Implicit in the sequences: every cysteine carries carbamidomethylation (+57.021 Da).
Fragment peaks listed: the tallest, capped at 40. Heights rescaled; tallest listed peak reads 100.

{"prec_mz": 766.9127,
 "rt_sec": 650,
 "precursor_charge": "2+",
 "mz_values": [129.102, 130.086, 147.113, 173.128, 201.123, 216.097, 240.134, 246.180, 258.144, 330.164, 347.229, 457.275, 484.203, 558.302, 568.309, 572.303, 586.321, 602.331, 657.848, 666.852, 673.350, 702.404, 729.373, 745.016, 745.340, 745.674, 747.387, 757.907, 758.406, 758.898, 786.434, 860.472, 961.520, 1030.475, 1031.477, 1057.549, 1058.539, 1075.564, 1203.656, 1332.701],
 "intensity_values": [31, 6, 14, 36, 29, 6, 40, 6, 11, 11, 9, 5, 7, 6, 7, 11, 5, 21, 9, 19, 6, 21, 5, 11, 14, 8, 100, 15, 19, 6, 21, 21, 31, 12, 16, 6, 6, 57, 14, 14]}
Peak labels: 147.113 is y1 | 246.180 is y2 | 347.229 is y3 | 747.387 is y7 | 860.472 is y8 | 961.520 is y9 | 1075.564 is y10 | 1203.656 is y11 | 602.331 is y11^2+ | 1332.701 is y12 | 666.852 is y12^2+ | 201.123 is b2 | 330.164 is b3 | 572.303 is b5 | 673.350 is b6 | 786.434 is b7 | 1057.549 is b10 | 129.102 is y1-18 | 130.086 is y1-17 | 729.373 is y7-18 | 1058.539 is y10-17 | 657.848 is y12-18^2+ | 173.128 is a2 | 757.907 is parent-18^2+ | 216.097 is internal NT | 240.134 is internal EK-18 | 258.144 is internal EK | 457.275 is internal KNTL | 758.406 is parent-18^2+ 13C
Best candidate: TVEKNTLPSSETVK
Estimated confidence: 0.99
Formula: C65H113N17O25
Calculated mass: 1531.8094 Da
Mass error: +1.0 ppm
Intensity explained: 84%
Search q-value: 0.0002
Observed mass: 1531.811 Da
Residues the ladder does not order: T1-V2, P8-S10

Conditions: Biological source: Stylophora pistillata. The study asks how two pocilloporid corals, Stylophora pistillata and Pocillopora damicornis, adjust their proteomes to ocean acidification. Colonies were kept for about two months in seawater at control (~480 ppm), moderate (~940 ppm) or high (~2800 ppm) pCO2, and whole-body tissue was analysed by label-free quantitative proteomics with three or more replicates per species and treatment. Sample conditions: material: whole body tissue; treatment: seawater pCO2 ~940 ppm; time: 62 days; medium: seawater at 28 C; method: Q Exactive HF, label-free. The sample was digested using trypsin. The method of fragmentation was HCD.